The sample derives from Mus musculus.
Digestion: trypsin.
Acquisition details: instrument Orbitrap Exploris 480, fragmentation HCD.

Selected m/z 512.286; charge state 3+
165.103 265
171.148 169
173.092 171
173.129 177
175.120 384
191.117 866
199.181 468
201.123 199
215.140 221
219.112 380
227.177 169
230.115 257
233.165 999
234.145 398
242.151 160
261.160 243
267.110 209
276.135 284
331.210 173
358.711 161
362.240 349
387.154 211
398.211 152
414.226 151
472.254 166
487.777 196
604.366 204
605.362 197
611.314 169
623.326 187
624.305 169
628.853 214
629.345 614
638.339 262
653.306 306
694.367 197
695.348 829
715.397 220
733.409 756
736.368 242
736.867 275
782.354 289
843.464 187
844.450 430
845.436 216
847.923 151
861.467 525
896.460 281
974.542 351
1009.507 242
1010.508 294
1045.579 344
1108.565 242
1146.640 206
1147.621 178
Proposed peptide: LFQTALQEEIKSK [99%]
PTMs: none
Elemental formula: C69H115N17O22
Calculated mass: 1533.8403 Da
Share of listed intensity explained: 40%
Protein's organism: Mus musculus
Fragment ions: 233.165: a2; 234.145: y2; 261.160: b2; 362.240: y3; 387.154: int(QEE); 472.254: b4-H2O; 487.777: y8(2+); 604.366: y5; 628.853: y11-H2O(2+); 629.345: y11-NH3(2+); 715.397: y6-H2O; 733.409: y6; 843.464: y7-H2O; 844.450: y7-NH3; 861.467: y7; 974.542: y8; 1045.579: y9; 1146.640: y10